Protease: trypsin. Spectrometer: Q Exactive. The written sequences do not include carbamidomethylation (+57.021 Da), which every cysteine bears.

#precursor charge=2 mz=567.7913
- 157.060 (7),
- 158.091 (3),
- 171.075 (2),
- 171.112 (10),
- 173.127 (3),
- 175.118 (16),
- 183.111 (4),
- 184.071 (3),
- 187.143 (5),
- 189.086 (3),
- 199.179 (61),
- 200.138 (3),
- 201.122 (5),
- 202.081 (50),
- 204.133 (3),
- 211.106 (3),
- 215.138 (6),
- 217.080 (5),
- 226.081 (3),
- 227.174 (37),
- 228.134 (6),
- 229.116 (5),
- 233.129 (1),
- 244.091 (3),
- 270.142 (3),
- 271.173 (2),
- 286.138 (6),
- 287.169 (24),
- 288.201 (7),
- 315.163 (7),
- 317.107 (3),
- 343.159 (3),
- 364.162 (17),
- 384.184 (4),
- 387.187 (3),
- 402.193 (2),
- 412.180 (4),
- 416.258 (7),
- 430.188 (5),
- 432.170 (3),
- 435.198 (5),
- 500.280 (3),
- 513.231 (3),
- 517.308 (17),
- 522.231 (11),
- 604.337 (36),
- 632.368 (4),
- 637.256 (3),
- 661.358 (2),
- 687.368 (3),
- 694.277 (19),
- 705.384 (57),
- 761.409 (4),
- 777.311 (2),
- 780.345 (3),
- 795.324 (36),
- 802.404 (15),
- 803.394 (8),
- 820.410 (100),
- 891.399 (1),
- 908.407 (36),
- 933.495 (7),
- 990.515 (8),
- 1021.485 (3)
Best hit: SGGLDTSTQLR (prob. 0.99)
Modifications: none
Chemical formula: C45H79N15O19
Calculated monoisotopic mass: 1133.5677 Da
Precursor error: +0.3 ppm
Cleavages seen: 9 of 10
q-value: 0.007
Cleavage: one end was not made by the enzyme
Stretches of unproven order: S1-G2
Assigned peaks: 158.091: y1-NH3 | 171.075: internal-TS-H2O | 171.112: internal-GL | 175.118: y1 | 184.071: b3-H2O | 189.086: internal-TS | 201.122: internal-LD-CO | 202.081: b3 | 217.080: internal-DT | 228.134: internal-GGL | 229.116: internal-LD | 271.173: y2-NH3 | 286.138: internal-GLD | 287.169: a4 | 288.201: y2 | 315.163: b4 | 343.159: internal-GGLD | 387.187: internal-GLDT | 402.193: y7-NH3 2+ | 412.180: b5-H2O | 416.258: y3 | 430.188: b5 | 500.280: y4-NH3 | 513.231: b6-H2O | 517.308: y4 | 604.337: y5 | 687.368: y6-H2O | 705.384: y6 | 802.404: y7-H2O | 820.410: y7 | 933.495: y8 | 990.515: y9